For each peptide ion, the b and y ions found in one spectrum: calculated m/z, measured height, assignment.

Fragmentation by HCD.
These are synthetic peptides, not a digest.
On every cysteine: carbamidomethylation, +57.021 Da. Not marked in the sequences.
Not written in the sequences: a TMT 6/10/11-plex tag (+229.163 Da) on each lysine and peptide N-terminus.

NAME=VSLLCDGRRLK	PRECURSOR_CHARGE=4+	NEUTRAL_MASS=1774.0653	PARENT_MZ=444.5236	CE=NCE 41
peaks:
286.866, 44 "y5^3"
323.234, 5 "y3^2"
325.208, 3 "y6^3"
329.239, 32 "b1"
376.276, 24 "y1"
378.552, 1 "y7^3"
416.271, 100 "b2"
429.578, 2 "b9^3"
429.795, 13 "y5^2"
453.941, 1 "y9^3"
467.273, 1 "b10^3"
482.952, 5 "y10^3"
487.309, 2 "y6^2"
489.360, 15 "y2"
529.355, 55 "b3"
565.813, 1 "b8^2"
567.324, 3 "y7^2"
623.866, 3 "y8^2"
642.439, 11 "b4"
645.461, 1 "y3"
680.408, 2 "y9^2"
723.924, 7 "y10^2"
802.469, 2 "b5"
917.496, 9 "b6"
END

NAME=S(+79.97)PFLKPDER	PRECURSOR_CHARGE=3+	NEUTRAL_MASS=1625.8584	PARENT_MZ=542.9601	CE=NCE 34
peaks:
175.119, 25 "y1"
304.162, 100 "y2"
397.169, 27 "b1"
437.253, 3 "y5^2"
493.795, 7 "y6^2"
556.320, 13 "b5^2"
567.329, 2 "y7^2"
615.856, 41 "y8^2"
641.290, 1 "b3"
662.359, 31 "b7^2"
726.881, 3 "b8^2"
754.374, 1 "b4"
986.583, 1 "y6"
END

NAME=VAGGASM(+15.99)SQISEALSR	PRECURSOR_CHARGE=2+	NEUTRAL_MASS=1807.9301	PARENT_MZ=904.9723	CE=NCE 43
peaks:
175.119, 62 "y1"
262.151, 14 "y2"
329.239, 100 "b1"
375.235, 10 "y3"
400.276, 43 "b2"
446.272, 57 "y4"
457.297, 21 "b3"
514.319, 32 "b4"
575.315, 11 "y5"
585.356, 36 "b5"
662.347, 12 "y6"
672.388, 31 "b6"
775.431, 7 "y7"
819.423, 2 "b7"
903.489, 17 "y8"
906.455, 2 "b8"
990.521, 14 "y9"
1034.514, 2 "b9"
END

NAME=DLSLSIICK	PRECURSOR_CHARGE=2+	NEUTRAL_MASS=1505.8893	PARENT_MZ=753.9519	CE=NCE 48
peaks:
345.197, 100 "b1"
376.276, 18 "y1"
458.281, 26 "b2"
536.306, 21 "y2"
545.313, 40 "b3"
649.390, 9 "y3"
658.397, 17 "b4"
745.429, 26 "b5"
762.474, 2 "y4"
849.507, 3 "y5"
858.513, 3 "b6"
END

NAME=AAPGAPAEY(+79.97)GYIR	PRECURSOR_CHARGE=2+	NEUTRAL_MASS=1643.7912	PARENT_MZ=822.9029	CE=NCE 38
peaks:
175.119, 34 "y1"
288.203, 7 "y2"
301.207, 87 "b1"
372.244, 100 "b2"
451.266, 3 "y3"
469.297, 3 "b3"
508.288, 6 "y4"
524.729, 8 "y8^2"
526.319, 15 "b4"
560.247, 1 "y9^2"
597.356, 42 "b5"
637.284, 3 "y11^2"
751.317, 16 "y5"
765.446, 8 "b7"
880.360, 3 "y6"
894.488, 9 "b8"
951.397, 5 "y7"
1048.450, 36 "y8"
1119.487, 7 "y9"
1137.518, 2 "b9"
1176.509, 17 "y10"
1273.561, 44 "y11"
1344.598, 6 "y12"
1357.603, 4 "b11"
END

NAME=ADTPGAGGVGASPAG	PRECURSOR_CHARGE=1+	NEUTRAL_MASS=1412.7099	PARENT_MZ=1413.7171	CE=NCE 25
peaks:
244.129, 3 "y3"
301.207, 4 "b1"
331.161, 2 "y4"
416.234, 57 "b2"
517.282, 34 "b3"
558.288, 2 "y7"
614.335, 1 "b4"
615.310, 2 "y8"
671.356, 9 "b5"
672.331, 3 "y9"
742.393, 38 "b6"
743.368, 2 "y10"
799.415, 20 "b7"
800.390, 2 "y11"
856.436, 15 "b8"
897.442, 75 "y12"
955.505, 63 "b9"
998.490, 24 "y13"
1012.526, 17 "b10"
1083.563, 56 "b11"
1113.517, 5 "y14"
1170.595, 100 "b12"
1267.648, 2 "b13"
1338.685, 22 "b14"
END

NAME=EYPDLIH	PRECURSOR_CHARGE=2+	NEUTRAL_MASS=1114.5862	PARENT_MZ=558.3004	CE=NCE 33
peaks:
156.077, 100 "y1"
269.161, 10 "y2"
359.213, 6 "b1"
382.245, 3 "y3"
522.276, 16 "b2"
734.356, 50 "b4"
847.440, 48 "b5"
960.524, 28 "b6"
END

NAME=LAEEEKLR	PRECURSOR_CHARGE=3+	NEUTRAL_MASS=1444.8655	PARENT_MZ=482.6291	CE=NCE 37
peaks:
175.119, 90 "y1"
288.203, 10 "y2"
323.234, 33 "y3^2"
343.254, 31 "b1"
387.755, 43 "y4^2"
414.291, 33 "b2"
452.277, 45 "y5^2"
516.798, 4 "y6^2"
543.334, 55 "b3"
552.317, 41 "y7^2"
579.842, 100 "b6^2"
636.384, 53 "b7^2"
672.377, 41 "b4"
801.419, 18 "b5"
903.546, 6 "y5"
1032.589, 6 "y6"
1103.626, 10 "y7"
END

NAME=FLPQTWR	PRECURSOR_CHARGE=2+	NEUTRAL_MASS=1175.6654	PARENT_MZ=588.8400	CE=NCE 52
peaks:
175.119, 54 "y1"
361.198, 10 "y2"
377.239, 100 "b1"
462.246, 3 "y3"
490.323, 72 "b2"
587.375, 3 "b3"
590.305, 2 "y4"
687.357, 6 "y5"
715.434, 6 "b4"
800.441, 3 "y6"
END

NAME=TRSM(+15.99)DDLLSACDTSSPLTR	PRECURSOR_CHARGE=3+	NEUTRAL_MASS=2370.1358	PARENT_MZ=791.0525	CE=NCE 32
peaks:
175.119, 55 "y1"
244.163, 10 "b2^2"
276.167, 5 "y2"
331.218, 10 "b1"
418.710, 30 "b5^2"
476.224, 100 "b6^2"
486.303, 30 "y4"
518.740, 10 "y9^2"
532.766, 35 "b7^2"
573.336, 20 "y5"
589.308, 55 "b8^2"
632.824, 25 "b9^2"
660.367, 35 "y6"
668.342, 15 "b10^2"
761.415, 95 "y7"
805.871, 30 "b12^2"
876.442, 55 "y8"
951.440, 5 "b6"
1036.473, 65 "y9"
1064.524, 15 "b7"
1107.510, 55 "y10"
1194.542, 75 "y11"
1307.626, 15 "y12"
1335.678, 5 "b10"
1420.710, 25 "y13"
1535.737, 10 "y14"
END